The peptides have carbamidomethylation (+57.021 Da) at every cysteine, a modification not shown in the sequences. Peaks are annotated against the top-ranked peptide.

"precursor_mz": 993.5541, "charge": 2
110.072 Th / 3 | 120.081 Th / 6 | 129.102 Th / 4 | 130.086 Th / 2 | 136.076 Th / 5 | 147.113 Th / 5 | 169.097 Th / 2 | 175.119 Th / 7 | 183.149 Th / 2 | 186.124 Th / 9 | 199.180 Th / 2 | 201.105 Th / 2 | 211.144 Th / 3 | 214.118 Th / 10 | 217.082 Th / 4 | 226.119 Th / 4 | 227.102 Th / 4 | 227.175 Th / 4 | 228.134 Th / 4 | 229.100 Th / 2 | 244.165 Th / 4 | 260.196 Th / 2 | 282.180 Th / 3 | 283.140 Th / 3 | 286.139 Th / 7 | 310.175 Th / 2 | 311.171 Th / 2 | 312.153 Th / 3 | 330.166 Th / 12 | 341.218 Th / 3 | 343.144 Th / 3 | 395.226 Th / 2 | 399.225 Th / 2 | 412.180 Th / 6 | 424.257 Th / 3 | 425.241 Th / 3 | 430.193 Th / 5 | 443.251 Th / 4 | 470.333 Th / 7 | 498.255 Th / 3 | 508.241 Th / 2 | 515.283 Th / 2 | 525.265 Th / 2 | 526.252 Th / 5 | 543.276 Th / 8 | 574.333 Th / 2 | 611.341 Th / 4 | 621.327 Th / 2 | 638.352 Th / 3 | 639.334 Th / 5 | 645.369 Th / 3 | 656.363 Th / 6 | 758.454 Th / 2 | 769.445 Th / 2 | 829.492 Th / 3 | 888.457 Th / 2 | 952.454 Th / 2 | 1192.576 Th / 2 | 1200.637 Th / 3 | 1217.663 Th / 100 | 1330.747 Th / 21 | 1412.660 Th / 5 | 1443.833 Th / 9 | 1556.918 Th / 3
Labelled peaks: 175.12 -> y1; 574.33 -> y6; 645.37 -> y7; 758.45 -> y8; 829.49 -> y9; 1217.66 -> y12; 1330.75 -> y13; 1443.83 -> y14; 1556.92 -> y15; 214.12 -> b2; 430.19 -> b4; 543.28 -> b5; 656.36 -> b6; 769.45 -> b7; 1200.64 -> y12-NH3; 283.14 -> b3-H2O; 412.18 -> b4-H2O; 525.27 -> b5-H2O; 526.25 -> b5-NH3; 638.35 -> b6-H2O; 639.33 -> b6-NH3; 186.12 -> a2; 515.28 -> a5; 183.15 -> internal LP-CO; 199.18 -> internal LL-CO; 211.14 -> internal LP; 217.08 -> internal SE; 226.12 -> internal PQ; 227.18 -> internal LL; 228.13 -> internal GGL; 312.15 -> internal SEL-H2O; 330.17 -> internal SEL; 443.25 -> internal SELL; 136.08 -> imm(Y)
First choice: NVSELLLPQYALATGGLAR
Confidence: 99%
Mods: none; Chemical formula: C89H148N24O27; Theoretical neutral mass: 1985.0946 Da; Explained intensity: 74%; Backbone bonds with an ion: 10 of 18; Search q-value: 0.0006

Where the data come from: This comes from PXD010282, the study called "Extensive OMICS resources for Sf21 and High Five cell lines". Organisms in this study: Spodoptera frugiperda and Trichoplusia ni. Experimental condition: strain: Sf21; material: cells; extract: tryptic peptides, high pH reversed-phase prefractionated; method: MaxQuant Andromeda peak list, HCD FTMS. Digestion of the proteins employed trypsin. Fragment peaks have been charge-reduced to 1+ wherever their charge could be determined.